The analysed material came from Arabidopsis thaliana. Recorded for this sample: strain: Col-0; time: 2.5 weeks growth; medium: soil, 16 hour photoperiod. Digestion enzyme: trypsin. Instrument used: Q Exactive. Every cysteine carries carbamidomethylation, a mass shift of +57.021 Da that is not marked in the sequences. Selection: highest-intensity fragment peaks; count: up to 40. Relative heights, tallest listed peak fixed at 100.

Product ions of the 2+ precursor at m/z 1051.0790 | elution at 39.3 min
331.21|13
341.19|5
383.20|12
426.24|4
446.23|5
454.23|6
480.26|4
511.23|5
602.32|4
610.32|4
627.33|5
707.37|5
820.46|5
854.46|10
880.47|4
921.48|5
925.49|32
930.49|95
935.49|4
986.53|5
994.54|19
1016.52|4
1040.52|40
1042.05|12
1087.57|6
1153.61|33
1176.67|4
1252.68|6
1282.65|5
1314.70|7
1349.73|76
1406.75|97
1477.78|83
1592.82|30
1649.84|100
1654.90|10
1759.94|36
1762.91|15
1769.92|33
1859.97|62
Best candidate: LKPIGDAGPVIDAGGIFAYAR (0.75); alternatively LKPLGDAGPVIDAGGIFAYAR (0.25)
I/L variants: identical fragment masses.
Observed mass: 2100.143 Da
Identified fragments (best match):
331.21|13 none
341.19|5 none
383.20|12 internal-PIGD
426.24|4 none
446.23|5 none
454.23|6 none
480.26|4 y4
511.23|5 none
602.32|4 none
610.32|4 none
627.33|5 y5
707.37|5 none
820.46|5 none
854.46|10 y8
880.47|4 none
921.48|5 y19-H2O 2+
925.49|32 y9
930.49|95 y19 2+
935.49|4 none
986.53|5 none
994.54|19 y20 2+
1016.52|4 none
1040.52|40 y10
1042.05|12 none
1087.57|6 none
1153.61|33 y11
1176.67|4 b12
1252.68|6 y12
1282.65|5 none
1314.70|7 none
1349.73|76 y13
1406.75|97 y14
1477.78|83 y15
1592.82|30 y16
1649.84|100 y17
1654.90|10 none
1759.94|36 none
1762.91|15 y18
1769.92|33 none
1859.97|62 y19